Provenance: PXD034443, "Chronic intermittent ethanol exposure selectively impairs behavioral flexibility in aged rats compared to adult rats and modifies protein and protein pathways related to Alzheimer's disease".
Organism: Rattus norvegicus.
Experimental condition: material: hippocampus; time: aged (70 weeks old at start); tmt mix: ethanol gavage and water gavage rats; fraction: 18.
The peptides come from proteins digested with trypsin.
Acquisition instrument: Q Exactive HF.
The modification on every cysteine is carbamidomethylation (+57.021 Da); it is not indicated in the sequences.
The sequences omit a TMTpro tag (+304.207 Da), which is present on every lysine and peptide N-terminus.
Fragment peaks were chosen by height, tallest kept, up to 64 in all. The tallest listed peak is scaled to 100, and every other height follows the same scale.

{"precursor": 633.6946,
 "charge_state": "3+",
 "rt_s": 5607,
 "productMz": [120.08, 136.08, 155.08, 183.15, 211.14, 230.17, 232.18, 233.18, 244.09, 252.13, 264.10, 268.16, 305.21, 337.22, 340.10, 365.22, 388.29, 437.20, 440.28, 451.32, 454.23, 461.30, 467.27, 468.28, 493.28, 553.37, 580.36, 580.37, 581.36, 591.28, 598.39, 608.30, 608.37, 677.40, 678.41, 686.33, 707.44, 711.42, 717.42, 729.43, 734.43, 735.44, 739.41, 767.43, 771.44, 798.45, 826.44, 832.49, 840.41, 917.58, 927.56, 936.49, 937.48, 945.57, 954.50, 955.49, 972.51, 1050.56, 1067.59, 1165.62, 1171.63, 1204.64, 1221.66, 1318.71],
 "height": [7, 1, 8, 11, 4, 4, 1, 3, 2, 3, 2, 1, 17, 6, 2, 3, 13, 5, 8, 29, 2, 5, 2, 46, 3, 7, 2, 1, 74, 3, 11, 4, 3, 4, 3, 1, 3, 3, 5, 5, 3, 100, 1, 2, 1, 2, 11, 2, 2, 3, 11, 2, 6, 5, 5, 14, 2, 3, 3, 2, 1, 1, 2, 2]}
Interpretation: YLPGPLQD(-18.01)MFK
Confidence in the match: 90%
Modifications: dehydration on D8; Elemental formula: C78[13C]14H141N15[15N]4O21S; Matched intensity: 81%; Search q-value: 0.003
Explained peaks:
y1: 451.32
y2: 598.39
y3: 729.43
y3++: 365.22
y4: 826.44
y5: 954.50
y6: 1067.59
y8: 1221.66
y9: 1318.71
b1: 468.28
b2: 581.36
b3: 678.41
b4: 735.44
b5: 832.49
b6: 945.57
y2-H2O: 580.37
y3-H2O: 711.42
y5-H2O: 936.49
y5-NH3: 937.48
y6-NH3: 1050.56
y8-NH3: 1204.64
b4-H2O: 717.42
b6-H2O: 927.56
a1: 440.28
a2: 553.37
a4: 707.44
a6: 917.58
int(PG): 155.08
int(LP-CO): 183.15
int(LP): 211.14
int(PGP): 252.13
int(LPG): 268.16
int(PGPLQ): 493.28
imm F: 120.08
imm Y: 136.08
whole tag: 305.21